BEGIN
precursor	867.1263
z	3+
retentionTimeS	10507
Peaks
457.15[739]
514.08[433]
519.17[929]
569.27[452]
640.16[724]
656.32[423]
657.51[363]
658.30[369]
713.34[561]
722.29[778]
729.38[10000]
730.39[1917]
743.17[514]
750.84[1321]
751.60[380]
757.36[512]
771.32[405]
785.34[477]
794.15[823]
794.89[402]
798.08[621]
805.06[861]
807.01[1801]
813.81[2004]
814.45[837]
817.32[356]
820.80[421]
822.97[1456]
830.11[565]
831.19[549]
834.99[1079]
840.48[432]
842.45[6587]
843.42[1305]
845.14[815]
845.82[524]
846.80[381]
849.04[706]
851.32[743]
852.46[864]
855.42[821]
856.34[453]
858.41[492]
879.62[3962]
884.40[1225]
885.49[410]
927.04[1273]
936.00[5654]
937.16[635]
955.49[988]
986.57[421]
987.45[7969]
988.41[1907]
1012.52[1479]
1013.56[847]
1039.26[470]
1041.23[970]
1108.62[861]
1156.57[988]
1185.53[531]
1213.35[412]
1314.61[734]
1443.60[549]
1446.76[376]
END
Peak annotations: y5 (519.17), y7 +PL (729.38), y8 +L (842.45), y9 +I (955.49), y10 +G (1012.52), y12 +GS (1156.57), y16++ (807.01), b3 +[TMT6plex]-EPL (569.27), b4 +S (656.32), b5 +T (757.36), b6 +T (858.41), b7 +E (987.45), b9 +PT (1185.53), b10 +E (1314.61), b11 +E (1443.60), b11++ (722.29), b12++ +G (750.84), b13++ +S (794.15), b14++ +G (822.97), b15++ +I (879.62), b16++ +L (936.00), b18++ +PL (1041.23), b6-H2O (840.48), b11-H2O++ (713.34), b13-H2O++ (785.34), b14-H2O++ (813.81), b16-H2O++ (927.04), y7 iso1 (730.39), y8 iso1 (843.42), b7 iso1 (988.41), y10 iso1 (1013.56)
Proposed peptide: [TMT6plex]-EPLSTTEPTEEGSGILPLGSVTR (99%)
Molecular formula: C109[13C]4H188N27[15N]O41; Theoretical neutral mass: 2598.3591 Da; Error: -0.8 ppm; Share of listed intensity explained: 75%; Bonds covered: 14 of 22; Taxon: Mus musculus; Observed mass: 2598.357 Da

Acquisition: This sample is of Mus musculus origin. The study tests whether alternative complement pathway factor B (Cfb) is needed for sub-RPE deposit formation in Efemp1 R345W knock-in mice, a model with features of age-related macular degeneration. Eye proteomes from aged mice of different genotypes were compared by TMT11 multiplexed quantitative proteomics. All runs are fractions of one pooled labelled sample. Peptides were generated by digestion with trypsin. MS2 spectra: CID, acquired on Orbitrap Fusion Lumos. The fragment scans are low resolution (about ±0.5 m/z).